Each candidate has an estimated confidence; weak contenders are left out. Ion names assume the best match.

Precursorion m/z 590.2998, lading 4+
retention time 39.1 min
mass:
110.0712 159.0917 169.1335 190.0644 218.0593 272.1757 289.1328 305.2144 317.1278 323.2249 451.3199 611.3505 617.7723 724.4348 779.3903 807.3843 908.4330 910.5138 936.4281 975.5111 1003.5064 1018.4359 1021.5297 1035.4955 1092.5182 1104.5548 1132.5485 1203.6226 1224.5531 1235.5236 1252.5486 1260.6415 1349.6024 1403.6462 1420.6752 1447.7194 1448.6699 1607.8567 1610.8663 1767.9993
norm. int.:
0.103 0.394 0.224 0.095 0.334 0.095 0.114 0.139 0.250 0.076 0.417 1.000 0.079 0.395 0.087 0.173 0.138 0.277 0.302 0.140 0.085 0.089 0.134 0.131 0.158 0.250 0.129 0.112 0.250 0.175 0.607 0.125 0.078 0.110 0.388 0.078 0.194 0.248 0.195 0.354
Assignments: 451.3199 = y1, 611.3505 = y2, 724.4348 = y3, 910.5138 = y4, 1021.5297 = y14²⁺, 218.0593 = b2, 317.1278 = b3, 1018.4359 = b9, 1252.5486 = b11, 1349.6024 = b12, 1448.6699 = b13, 1235.5236 = b11-NH3, 617.7723 = b11-H2O²⁺, 190.0644 = a2, 289.1328 = a3, 1224.5531 = a11, 1420.6752 = a13, 110.0712 = imm. H, 159.0917 = imm. W, 305.2144 = intact tag
Peptide matches:
- C(cam)GVETSNNRPHPVWLC(cam)K(tmtpro) (0.99)
PTMs: carbamidomethylation on C1, carbamidomethylation on C16 and a TMTpro tag on K17 | Formula: C95[13C]7H161N29[15N]2O29S2 | Mass error: +0.3 ppm | Bonds covered: 9 of 16 | Protein match: Rabphilin-3A (Rph3a, P47709) | Position in protein: 122-138 | Organism: Rattus norvegicus | Order not shown by the fragments: C1-G2, E4-R9, P10-H11

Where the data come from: The sample is from Rattus norvegicus. Recorded for this sample: material: hippocampus; time: aged (70 weeks old at start); tmt mix: ethanol gavage and water gavage rats; fraction: 3. The digest was prepared with trypsin. The peptides were measured on Q Exactive HF.